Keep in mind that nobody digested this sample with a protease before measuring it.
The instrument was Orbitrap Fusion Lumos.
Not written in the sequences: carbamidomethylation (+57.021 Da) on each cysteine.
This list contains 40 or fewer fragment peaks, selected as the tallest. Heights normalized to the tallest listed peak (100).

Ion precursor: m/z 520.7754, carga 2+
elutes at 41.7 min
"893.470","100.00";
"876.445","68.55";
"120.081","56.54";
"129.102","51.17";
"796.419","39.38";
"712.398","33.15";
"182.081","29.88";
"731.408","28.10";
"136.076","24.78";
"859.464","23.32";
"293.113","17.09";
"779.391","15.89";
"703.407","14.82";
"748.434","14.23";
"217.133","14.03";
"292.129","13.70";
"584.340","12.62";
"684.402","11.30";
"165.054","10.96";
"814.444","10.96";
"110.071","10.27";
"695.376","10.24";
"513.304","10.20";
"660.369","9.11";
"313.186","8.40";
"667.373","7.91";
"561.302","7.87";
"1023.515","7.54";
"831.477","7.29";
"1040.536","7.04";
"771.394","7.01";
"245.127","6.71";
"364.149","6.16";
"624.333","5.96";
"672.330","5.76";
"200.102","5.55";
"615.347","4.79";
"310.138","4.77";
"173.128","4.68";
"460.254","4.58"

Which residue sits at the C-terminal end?
Tyrosine, i.e. Y.

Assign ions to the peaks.
y1 (182.08), y2 (310.14), y7 (796.42), y8 (893.47), b2 (245.13), b4 (460.25), b5 (561.30), b6 (660.37), b7 (731.41), b8 (859.46), y2-H2O (292.13), y2-NH3 (293.11), y3-NH3 (364.15), y7-NH3 (779.39), y8-NH3 (876.45), a2 (217.13), a7 (703.41), parent (1040.54), int. AQ (200.10), int. PSK (313.19), int. PSKTV (513.30), int. PSKTVA (584.34), immonium F (120.08), immonium Y (136.08)

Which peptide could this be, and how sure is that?
1. FPSKTVAQY [confident]

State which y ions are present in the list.
y1, y2, y7 and y8.

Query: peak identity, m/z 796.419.
The ion observed at m/z 796.419 is y7. It represents the last 7 residues (SKTVAQY), charge 1+.

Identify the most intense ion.
m/z 893.470: y8, the last 8 residues (PSKTVAQY), charge 1+.

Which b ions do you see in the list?
b2, b4, b5, b6, b7 and b8.